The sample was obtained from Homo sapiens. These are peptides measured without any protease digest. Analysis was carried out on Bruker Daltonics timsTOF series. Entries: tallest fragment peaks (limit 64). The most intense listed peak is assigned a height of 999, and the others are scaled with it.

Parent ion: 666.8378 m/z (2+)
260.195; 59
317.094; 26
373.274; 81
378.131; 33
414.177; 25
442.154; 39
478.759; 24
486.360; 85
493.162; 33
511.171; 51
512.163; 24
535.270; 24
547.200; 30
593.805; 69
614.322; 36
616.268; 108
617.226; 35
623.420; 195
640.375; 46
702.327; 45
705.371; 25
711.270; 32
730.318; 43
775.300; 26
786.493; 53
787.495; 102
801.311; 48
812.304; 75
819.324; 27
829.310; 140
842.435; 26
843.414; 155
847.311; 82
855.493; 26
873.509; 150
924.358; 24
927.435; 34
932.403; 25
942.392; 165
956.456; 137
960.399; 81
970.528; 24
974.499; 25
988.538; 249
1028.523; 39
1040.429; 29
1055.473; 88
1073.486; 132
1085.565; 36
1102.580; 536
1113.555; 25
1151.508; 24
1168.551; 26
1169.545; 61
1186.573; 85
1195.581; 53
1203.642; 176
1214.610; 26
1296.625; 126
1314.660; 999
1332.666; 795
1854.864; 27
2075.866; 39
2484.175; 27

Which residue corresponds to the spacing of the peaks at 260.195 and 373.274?
The interval measures 113.079 and matches leucine or isoleucine (L/I), residue mass 113.084.

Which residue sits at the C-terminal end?
K (lysine).

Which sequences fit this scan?
ETNDSYHIILK 99%

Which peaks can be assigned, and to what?
260.20: y2+; 373.27: y3+; 442.15: b4-H2O+; 486.36: y4+; 547.20: b5+; 623.42: y5+; 786.49: y6+; 819.32: a7+; 829.31: b7-H2O+; 847.31: b7+; 855.49: y7-H2O+; 873.51: y7+; 932.40: a8+; 942.39: b8-H2O+; 960.40: b8+; 970.53: y8-H2O+; 988.54: y8+; 1055.47: b9-H2O+; 1073.49: b9+; 1085.57: y9-NH3+; 1102.58: y9+; 1168.55: b10-H2O+; 1169.55: b10-NH3+; 1186.57: b10+; 1203.64: y10+; 1332.67: precursor+